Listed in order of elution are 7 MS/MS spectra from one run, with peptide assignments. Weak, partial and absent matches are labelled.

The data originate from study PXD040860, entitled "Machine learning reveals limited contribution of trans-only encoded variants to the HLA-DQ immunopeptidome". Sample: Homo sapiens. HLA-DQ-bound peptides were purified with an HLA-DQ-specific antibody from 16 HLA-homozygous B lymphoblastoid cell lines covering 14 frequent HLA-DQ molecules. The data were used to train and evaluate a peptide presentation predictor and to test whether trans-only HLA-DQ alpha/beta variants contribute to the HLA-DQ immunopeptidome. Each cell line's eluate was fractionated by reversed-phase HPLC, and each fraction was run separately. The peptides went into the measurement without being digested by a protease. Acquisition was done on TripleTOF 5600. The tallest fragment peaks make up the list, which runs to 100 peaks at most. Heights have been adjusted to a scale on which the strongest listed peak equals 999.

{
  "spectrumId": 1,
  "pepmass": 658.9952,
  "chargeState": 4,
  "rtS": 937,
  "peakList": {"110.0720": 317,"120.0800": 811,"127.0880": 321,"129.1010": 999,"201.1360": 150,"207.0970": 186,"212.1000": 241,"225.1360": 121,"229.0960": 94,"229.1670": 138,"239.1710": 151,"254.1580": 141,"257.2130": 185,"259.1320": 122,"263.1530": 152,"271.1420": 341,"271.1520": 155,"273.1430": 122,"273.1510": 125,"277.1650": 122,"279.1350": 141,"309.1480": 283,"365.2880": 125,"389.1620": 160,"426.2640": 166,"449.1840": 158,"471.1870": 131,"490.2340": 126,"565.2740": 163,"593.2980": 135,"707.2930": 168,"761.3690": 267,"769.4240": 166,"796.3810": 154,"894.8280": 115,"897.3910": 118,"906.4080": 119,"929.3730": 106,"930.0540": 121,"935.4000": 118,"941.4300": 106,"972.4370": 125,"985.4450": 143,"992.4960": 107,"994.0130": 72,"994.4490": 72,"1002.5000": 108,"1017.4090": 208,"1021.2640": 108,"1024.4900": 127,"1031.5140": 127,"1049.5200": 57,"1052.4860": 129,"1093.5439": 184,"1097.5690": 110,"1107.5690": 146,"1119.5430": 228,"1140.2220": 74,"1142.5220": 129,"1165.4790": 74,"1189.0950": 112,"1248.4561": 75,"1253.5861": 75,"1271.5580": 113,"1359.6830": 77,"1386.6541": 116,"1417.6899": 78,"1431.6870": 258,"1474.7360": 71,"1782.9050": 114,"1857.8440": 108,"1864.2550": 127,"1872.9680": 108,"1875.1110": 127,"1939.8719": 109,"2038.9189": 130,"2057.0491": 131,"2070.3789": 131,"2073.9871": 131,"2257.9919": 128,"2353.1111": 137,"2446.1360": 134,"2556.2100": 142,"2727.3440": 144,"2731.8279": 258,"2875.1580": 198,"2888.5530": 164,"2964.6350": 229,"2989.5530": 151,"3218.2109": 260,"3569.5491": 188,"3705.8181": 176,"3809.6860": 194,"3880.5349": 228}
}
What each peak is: no ion series assigned
Interpretation: unidentified
Measured neutral mass: 2631.952 Da

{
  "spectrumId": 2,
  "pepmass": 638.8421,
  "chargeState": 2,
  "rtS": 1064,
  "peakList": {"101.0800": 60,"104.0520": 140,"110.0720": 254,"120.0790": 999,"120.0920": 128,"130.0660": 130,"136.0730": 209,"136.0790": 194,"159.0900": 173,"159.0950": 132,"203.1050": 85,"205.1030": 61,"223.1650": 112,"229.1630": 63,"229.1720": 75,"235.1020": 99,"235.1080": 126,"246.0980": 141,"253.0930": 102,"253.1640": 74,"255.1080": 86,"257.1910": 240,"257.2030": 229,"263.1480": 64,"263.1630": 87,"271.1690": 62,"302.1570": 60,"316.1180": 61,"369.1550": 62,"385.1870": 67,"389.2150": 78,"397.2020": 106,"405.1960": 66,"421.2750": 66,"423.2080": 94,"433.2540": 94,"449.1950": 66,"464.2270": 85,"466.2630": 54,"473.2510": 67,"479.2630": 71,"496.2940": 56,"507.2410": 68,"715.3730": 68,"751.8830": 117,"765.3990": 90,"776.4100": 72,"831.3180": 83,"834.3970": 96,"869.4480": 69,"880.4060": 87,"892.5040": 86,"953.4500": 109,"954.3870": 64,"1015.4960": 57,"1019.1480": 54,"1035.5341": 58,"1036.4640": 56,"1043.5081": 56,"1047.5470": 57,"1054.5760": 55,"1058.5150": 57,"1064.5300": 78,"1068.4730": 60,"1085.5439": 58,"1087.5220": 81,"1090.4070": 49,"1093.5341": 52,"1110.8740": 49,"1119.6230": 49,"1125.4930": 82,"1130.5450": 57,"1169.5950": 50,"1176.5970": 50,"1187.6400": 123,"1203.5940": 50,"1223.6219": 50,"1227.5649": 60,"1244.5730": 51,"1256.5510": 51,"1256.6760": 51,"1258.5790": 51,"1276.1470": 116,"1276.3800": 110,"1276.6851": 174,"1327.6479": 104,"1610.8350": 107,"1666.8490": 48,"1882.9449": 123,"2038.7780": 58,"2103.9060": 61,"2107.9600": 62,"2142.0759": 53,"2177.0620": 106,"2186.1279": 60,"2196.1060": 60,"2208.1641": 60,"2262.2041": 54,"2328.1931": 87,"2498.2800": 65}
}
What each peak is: no ion series assigned
Interpretation: no peptide assigned
Measured neutral mass: 1275.670 Da

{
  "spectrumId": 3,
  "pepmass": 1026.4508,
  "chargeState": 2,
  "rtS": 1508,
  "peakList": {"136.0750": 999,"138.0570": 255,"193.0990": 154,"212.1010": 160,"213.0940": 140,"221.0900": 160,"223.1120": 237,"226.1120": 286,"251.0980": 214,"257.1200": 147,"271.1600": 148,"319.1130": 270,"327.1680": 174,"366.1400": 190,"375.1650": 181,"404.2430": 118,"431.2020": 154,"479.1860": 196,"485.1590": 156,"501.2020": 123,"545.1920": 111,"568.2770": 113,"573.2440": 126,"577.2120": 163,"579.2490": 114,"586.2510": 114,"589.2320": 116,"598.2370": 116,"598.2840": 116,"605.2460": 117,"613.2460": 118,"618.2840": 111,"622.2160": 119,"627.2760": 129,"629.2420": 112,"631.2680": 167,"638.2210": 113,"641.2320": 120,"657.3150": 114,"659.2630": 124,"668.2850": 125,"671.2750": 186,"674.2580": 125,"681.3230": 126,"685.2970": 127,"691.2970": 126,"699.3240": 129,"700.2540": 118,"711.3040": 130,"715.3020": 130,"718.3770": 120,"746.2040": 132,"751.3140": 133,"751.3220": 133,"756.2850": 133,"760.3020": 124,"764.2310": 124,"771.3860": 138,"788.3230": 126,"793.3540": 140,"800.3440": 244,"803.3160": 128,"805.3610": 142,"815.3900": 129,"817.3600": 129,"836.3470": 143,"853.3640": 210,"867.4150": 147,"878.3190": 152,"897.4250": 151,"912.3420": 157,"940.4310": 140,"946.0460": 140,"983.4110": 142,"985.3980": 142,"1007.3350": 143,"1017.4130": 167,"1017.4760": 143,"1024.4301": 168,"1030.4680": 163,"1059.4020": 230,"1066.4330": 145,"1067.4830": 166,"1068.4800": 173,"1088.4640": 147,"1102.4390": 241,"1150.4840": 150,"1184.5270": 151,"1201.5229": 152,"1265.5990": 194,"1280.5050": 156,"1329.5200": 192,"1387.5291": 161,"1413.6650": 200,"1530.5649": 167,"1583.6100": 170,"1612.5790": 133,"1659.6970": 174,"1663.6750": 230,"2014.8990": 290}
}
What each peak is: no ion series assigned
Interpretation: no confident match
Measured neutral mass: 2050.887 Da

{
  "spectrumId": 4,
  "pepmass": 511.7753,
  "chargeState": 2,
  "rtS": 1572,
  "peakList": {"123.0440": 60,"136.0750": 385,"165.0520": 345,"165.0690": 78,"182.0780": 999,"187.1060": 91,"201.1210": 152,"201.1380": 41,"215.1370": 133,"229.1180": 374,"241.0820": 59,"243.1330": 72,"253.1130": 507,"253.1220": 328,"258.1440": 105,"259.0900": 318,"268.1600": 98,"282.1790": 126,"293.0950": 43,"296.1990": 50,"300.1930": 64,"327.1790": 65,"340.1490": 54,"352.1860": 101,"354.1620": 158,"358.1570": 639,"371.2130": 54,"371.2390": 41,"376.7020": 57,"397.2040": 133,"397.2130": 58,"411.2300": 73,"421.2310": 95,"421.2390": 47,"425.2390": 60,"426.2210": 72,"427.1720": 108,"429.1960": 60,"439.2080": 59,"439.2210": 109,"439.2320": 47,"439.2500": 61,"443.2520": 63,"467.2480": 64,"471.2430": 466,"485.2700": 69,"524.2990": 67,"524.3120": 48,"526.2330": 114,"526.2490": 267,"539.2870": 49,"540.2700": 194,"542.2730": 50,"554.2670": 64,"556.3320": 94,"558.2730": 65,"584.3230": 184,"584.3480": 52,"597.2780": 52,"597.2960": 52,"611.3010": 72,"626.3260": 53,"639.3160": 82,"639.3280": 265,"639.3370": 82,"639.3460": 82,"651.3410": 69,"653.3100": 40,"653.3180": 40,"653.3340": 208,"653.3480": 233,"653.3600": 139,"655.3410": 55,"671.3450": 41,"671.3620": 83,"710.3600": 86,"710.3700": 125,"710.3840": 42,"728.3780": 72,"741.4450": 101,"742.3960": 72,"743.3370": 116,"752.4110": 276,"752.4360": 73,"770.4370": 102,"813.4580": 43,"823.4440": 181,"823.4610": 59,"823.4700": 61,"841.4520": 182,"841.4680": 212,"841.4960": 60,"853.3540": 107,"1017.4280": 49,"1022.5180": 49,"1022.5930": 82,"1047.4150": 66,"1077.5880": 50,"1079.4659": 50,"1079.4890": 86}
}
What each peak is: y1 at 182.0780, y2 at 253.1220, y3 at 352.1860, y4 at 439.2210, b2 at 229.1180, b3 at 358.1570, b4 at 471.2430, b5 at 584.3230, b6 at 671.3620, b7 at 770.4370, b8 at 841.4680, b3-18 at 340.1490, b6-18 at 653.3480, b7-18 at 752.4110, b8-18 at 823.4610, a2 at 201.1210, a4 at 443.2520, a5 at 556.3320, internal SVA at 258.1440, internal LSV-18 at 282.1790, internal LSV at 300.1930, imm(Y) at 136.0750
Interpretation: VEEILSVAY, firm, 98%
Precursor mass error: +2.8 ppm
Matched intensity: 42%
Measured neutral mass: 1021.536 Da
Residues the ladder does not order: V1-E2

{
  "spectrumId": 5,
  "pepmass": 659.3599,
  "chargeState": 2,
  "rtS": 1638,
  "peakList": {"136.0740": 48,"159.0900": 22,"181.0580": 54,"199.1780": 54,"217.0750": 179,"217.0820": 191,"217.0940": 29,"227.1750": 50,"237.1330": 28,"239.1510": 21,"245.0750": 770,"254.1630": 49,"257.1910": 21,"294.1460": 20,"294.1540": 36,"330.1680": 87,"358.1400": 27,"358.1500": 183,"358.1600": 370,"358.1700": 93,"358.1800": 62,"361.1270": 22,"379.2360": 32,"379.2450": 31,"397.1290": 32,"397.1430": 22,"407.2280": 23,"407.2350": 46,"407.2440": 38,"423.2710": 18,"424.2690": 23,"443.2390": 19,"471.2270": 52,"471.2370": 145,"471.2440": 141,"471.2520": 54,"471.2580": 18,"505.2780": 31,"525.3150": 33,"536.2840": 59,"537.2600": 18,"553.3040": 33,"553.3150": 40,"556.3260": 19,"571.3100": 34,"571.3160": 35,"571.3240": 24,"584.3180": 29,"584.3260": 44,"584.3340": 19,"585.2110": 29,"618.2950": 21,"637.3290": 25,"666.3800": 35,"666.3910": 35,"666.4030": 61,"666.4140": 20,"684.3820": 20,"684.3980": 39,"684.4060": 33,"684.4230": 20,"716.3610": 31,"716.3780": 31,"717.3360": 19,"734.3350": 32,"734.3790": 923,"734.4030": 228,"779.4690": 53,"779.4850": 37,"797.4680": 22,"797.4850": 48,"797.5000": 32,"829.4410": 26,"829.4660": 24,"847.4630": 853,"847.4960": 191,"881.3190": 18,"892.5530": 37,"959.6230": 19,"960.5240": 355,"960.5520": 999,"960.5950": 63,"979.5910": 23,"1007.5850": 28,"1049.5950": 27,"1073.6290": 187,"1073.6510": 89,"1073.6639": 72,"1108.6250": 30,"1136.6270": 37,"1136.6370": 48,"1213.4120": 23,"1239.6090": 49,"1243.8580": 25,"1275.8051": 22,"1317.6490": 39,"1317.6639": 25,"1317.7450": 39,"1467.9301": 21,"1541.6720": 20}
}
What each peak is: y5 at 637.3290, y6 at 734.3790, y7 at 847.4630, y8 at 960.5520, y9 at 1073.6290, b2 at 245.0750, b3 at 358.1600, b4 at 471.2440, b5 at 584.3260, b9 at 1007.5850, b10 at 1136.6270, y6-18 at 716.3780, a2 at 217.0820, a3 at 330.1680, a9 at 979.5910, a10 at 1108.6250, internal II-28 at 199.1780, internal II at 227.1750, internal PRGLE at 553.3040, imm(Y) at 136.0740
Interpretation: DEIILPRGLEY, good, 95%
Precursor mass error: +5.8 ppm
Matched intensity: 57%
Measured neutral mass: 1316.705 Da
Residues the ladder does not order: D1-E2, R7-L9

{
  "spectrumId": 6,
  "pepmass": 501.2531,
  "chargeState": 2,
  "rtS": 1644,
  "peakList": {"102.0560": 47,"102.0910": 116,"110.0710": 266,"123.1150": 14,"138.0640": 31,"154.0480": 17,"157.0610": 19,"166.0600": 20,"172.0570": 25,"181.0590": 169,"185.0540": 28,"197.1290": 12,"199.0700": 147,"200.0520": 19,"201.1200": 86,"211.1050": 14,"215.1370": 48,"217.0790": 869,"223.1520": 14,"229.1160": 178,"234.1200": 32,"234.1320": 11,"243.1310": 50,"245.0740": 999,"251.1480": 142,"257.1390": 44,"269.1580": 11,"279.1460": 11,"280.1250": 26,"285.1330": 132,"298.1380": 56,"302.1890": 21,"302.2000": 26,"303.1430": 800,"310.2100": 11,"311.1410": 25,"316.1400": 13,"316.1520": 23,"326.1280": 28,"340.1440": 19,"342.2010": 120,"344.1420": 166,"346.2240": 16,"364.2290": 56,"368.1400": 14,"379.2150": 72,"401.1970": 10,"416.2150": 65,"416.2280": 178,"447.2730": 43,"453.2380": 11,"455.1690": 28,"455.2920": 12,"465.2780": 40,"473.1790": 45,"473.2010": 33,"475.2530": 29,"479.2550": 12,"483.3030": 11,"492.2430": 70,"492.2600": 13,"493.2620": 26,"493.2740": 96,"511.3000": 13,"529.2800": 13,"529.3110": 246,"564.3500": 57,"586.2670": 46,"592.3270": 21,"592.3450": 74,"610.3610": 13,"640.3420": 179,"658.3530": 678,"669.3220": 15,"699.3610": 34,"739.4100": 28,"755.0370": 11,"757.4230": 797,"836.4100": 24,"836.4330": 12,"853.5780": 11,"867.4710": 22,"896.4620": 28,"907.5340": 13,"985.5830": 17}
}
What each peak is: y2 at 303.1430, y3 at 416.2280, y4 at 529.3110, y5 at 658.3530, y6 at 757.4230, y6^2 at 379.2150, b2 at 245.0740, b3 at 344.1420, b4 at 473.1790, b5 at 586.2670, b6 at 699.3610, b7 at 836.4100, y2-18 at 285.1330, y4-18 at 511.3000, y5-18 at 640.3420, y6-18 at 739.4100, b3-18 at 326.1280, b4-18 at 455.1690, a2 at 217.0790, a3 at 316.1520, parent-18^2 at 492.2430, internal EV-18 at 211.1050, internal EL-28 at 215.1370, internal IH-28 at 223.1520, internal EV at 229.1160, internal EL at 243.1310, internal IH at 251.1480, internal VEL at 342.2010, internal ELIH at 493.2740, imm(E) at 102.0560, imm(H) at 110.0710
Interpretation: DEVELIHF, good, 95%
Precursor mass error: +5.1 ppm
Matched intensity: 79%
Measured neutral mass: 1000.492 Da
Residues the ladder does not order: D1-E2

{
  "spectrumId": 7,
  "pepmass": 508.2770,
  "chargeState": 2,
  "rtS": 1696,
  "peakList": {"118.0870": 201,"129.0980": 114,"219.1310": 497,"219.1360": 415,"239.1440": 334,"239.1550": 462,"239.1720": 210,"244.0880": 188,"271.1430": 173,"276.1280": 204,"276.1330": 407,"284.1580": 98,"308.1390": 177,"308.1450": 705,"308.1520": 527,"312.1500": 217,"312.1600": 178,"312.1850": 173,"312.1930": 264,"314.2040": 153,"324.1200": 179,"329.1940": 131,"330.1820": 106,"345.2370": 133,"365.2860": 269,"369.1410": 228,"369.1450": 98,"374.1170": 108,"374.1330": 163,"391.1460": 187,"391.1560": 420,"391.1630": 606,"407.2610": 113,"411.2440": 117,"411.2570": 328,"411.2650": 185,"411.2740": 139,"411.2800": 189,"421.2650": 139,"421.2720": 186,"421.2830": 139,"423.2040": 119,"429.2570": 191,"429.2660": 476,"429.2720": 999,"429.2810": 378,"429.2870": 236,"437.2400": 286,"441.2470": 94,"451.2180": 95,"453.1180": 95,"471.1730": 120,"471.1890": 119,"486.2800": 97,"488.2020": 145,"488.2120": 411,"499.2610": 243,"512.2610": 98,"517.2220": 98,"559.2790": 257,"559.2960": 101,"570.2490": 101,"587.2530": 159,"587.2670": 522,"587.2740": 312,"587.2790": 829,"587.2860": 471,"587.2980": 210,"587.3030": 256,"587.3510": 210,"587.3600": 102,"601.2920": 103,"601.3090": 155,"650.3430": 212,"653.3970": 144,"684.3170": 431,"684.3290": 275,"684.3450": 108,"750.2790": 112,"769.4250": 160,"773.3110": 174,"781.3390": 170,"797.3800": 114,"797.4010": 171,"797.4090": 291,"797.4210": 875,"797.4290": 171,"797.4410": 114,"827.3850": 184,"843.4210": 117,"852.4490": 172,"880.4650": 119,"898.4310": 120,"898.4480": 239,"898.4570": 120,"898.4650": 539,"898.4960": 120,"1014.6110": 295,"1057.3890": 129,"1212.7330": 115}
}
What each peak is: y1 at 118.0870, y2 at 219.1360, y4 at 429.2720, b2 at 276.1330, b3 at 391.1630, b4 at 488.2120, b5 at 587.2790, b6 at 684.3290, b7 at 797.4210, b8 at 898.4650, y3-18 at 314.2040, y4-18 at 411.2570, b3-17 at 374.1330, b4-17 at 471.1890, b5-17 at 570.2490, b8-18 at 880.4650, a7 at 769.4250, internal PLT at 312.1930
Interpretation: FQDPVPLTV, good, 95%
Precursor mass error: +0.8 ppm
Matched intensity: 29%
Measured neutral mass: 1014.539 Da
Residues the ladder does not order: F1-Q2